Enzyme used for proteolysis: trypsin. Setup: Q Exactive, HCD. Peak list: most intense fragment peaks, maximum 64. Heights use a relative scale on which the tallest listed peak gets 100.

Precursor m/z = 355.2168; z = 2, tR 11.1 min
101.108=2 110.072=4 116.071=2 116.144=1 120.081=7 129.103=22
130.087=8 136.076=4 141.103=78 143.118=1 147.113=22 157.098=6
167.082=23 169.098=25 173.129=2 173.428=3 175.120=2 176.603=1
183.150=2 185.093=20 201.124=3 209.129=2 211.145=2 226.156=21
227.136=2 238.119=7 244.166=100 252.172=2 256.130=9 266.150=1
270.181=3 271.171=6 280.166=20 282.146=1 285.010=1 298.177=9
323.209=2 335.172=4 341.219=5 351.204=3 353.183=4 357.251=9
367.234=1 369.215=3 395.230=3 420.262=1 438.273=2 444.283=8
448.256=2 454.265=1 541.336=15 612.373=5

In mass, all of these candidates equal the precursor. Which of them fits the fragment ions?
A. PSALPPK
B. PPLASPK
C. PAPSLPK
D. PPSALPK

Answer C: PAPSLPK. b and y ions matched: 7 for A, 3 for B, 10 for C and 6 for D.

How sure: confident, 99%
Identified fragments: 147.113 y1; 244.166 y2; 357.251 y3; 444.283 y4; 541.336 y5; 271.171 y5++; 612.373 y6; 169.098 b2; 266.150 b3; 353.183 b4; 129.103 y1-H2O; 130.087 y1-NH3; 226.156 y2-H2O; 298.177 y6-NH3++; 335.172 b4-H2O; 448.256 b5-H2O; 141.103 a2; 157.098 internal PS-CO; 167.082 internal PS-H2O; 173.129 internal SL-CO; 183.150 internal LP-CO; 185.093 internal PS; 201.124 internal SL; 211.145 internal LP; 238.119 internal APS-H2O; 256.130 internal APS; 369.215 internal APSL; 395.230 internal PSLP; 101.108 imm K